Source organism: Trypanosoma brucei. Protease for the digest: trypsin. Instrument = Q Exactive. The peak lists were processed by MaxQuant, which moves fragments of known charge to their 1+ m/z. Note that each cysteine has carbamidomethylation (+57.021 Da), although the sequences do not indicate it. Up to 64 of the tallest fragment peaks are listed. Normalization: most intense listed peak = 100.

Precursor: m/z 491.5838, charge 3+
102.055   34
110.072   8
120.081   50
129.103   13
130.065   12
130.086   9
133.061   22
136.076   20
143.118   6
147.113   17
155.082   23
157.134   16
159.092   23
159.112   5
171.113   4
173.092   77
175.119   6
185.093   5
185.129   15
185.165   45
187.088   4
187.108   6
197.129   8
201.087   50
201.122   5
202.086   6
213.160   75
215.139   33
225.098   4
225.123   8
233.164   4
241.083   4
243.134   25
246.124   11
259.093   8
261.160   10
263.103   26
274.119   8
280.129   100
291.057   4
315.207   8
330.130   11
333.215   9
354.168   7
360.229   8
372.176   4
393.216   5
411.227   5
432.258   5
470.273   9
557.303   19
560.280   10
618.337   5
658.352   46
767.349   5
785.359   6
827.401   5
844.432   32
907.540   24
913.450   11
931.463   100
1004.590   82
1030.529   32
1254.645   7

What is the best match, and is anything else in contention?
AEELVSWTSHSVK, probability 99%

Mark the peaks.
102.055 E immonium, 110.072 H immonium, 129.103 y1-18, 130.086 y1-17, 147.113 y1, 159.092 W immonium, 173.092 a2, 201.087 b2, 315.207 y3-18, 330.130 b3, 333.215 y3, 354.168 internal EEL-18, 372.176 internal EEL, 470.273 y4, 557.303 y5, 658.352 y6, 827.401 y7-17, 844.432 y7, 913.450 y8-18, 931.463 y8, 1030.529 y9, 1254.645 y11-18

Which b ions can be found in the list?
b2 and b3.

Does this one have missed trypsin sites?
No.

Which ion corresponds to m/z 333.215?
That's y3 at m/z 333.215, in other words the last 3 residues (SVK), charge 1+.

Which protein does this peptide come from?
Nucleoside diphosphate kinase (Tb11.01.7800, Q381H3), residues 135 to 147.